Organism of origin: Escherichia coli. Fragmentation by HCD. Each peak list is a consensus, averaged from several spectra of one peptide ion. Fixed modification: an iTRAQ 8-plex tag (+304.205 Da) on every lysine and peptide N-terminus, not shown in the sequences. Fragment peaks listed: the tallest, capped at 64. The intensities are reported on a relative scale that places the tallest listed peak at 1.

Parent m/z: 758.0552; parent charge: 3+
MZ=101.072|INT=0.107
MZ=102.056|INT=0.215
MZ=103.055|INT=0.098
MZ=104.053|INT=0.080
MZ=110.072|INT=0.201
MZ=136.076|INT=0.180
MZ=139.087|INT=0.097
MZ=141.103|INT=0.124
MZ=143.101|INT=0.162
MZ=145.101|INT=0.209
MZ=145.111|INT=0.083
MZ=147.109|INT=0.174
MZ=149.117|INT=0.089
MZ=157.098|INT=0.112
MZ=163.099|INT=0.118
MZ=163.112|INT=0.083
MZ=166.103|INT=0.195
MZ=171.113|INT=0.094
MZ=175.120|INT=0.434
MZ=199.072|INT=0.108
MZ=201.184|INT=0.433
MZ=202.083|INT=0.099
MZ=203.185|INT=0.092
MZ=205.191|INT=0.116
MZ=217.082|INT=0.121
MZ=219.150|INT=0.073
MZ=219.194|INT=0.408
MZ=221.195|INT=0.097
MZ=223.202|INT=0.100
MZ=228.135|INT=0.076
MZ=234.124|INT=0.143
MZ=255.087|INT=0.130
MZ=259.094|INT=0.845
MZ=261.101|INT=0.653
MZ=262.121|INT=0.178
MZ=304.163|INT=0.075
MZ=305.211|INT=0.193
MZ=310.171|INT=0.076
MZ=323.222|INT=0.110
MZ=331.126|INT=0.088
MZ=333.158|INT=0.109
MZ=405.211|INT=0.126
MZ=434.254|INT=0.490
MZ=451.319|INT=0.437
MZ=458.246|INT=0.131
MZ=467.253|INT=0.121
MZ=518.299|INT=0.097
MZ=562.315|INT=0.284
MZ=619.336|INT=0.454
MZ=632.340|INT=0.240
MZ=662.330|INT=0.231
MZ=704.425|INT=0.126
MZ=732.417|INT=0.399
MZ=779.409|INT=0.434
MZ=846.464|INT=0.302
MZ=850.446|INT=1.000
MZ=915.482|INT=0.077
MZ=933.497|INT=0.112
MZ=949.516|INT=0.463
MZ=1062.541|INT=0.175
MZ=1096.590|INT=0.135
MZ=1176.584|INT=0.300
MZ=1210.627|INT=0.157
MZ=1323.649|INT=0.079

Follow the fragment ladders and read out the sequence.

Precursor (3+) at m/z 758.0552: neutral mass 2271.144 Da.

y ions read from the C-terminal end; the starting point is water plus a proton (19.018):
y1 175.120: +156.102 = R
y2 304.163: +129.043 = E
y3 405.211: +101.048 = T
y4 518.299: +113.088 = L/I
y5 632.340: +114.041 = N
y6 779.409: +147.069 = F
y7 850.446: +71.037 = A
y8 949.516: +99.070 = V
y9 1096.590: +147.074 = F
y10 1210.627: +114.037 = N
Beyond the last y ion, up to the whole peptide (MH+): 1061.52 = residues not identified by this step

In the b series, reading runs from the N-terminus and begins at a proton (1.007):
b1 434.254: +433.247 = E with the terminal +304.21
b2 562.315: +128.061 = Q
b3 619.336: +57.021 = G
b4 732.417: +113.081 = L/I
b5 846.464: +114.047 = N
b6 933.497: +87.033 = S
b7 1062.541: +129.044 = E
b8 1176.584: +114.043 = N
b9 1323.649: +147.065 = F

The matching sequence is EQGLNSENFVAFNLTER, which has a calculated mass of 2271.144 Da. The masses do not tell L from I, so that choice is not read from the ladders.

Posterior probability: 99%
What each peak is:
850.446  y7
434.254  b1
949.516  y8
619.336  b3
779.409  y6
175.120  y1
732.417  b4
846.464  b5
1176.584  b8
562.315  b2
632.340  y5
102.056  immonium E
305.211  cleaved tag
262.121  internal NF
1062.541  b7
1210.627  y10
234.124  internal NF-28
1096.590  y9
704.425  a4
405.211  y3
217.082  internal SE
933.497  b6
333.158  internal AFN
199.072  internal SE-18
101.072  immonium Q
202.083  internal NS
518.299  y4
171.113  internal GL
331.126  internal NSE
1323.649  b9
915.482  b6-18
228.135  internal LN
304.163  y2